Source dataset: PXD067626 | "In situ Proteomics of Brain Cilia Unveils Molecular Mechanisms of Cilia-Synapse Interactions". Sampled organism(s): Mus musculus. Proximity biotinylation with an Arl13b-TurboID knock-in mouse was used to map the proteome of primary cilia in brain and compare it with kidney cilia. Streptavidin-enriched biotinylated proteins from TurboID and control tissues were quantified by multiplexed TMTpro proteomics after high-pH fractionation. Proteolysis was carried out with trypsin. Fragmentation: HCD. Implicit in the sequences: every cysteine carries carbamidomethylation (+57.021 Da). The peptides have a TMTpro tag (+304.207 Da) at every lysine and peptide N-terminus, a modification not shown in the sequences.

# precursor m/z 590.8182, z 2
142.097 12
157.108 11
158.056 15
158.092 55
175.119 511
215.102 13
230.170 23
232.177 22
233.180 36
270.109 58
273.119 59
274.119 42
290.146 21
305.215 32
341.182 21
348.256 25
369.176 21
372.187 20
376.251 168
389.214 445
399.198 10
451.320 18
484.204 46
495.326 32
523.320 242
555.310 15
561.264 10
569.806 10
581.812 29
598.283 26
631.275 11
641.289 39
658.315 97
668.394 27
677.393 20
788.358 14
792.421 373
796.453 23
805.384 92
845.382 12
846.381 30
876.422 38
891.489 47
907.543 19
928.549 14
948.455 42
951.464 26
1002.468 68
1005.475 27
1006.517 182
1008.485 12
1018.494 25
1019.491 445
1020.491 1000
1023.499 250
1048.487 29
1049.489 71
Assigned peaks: y1 = 175.119; y2 = 290.146; y3 = 389.214; y5 = 561.264; y6 = 658.315; y7 = 805.384; b1 = 376.251; b2 = 523.320; b4 = 677.393; b5 = 792.421; b6 = 891.489; b7 = 1006.517; y1-H2O = 157.108; y1-NH3 = 158.092; y2-NH3 = 273.119; y3-NH3 = 372.187; y6-NH3 = 641.289; y7-NH3 = 788.358; a1 = 348.256; a2 = 495.326; precursor-H2O 2+ = 581.812; internal-DV = 215.102; internal-PGD = 270.109; internal-PGDV = 369.176; internal-PGDVD = 484.204; intact tag = 305.215
Best hit: AFPGDVDR [0.99]
Mods: only the fixed ones
Calculated monoisotopic mass: 1179.6209 Da
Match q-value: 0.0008
Cleavage: one end was not made by the enzyme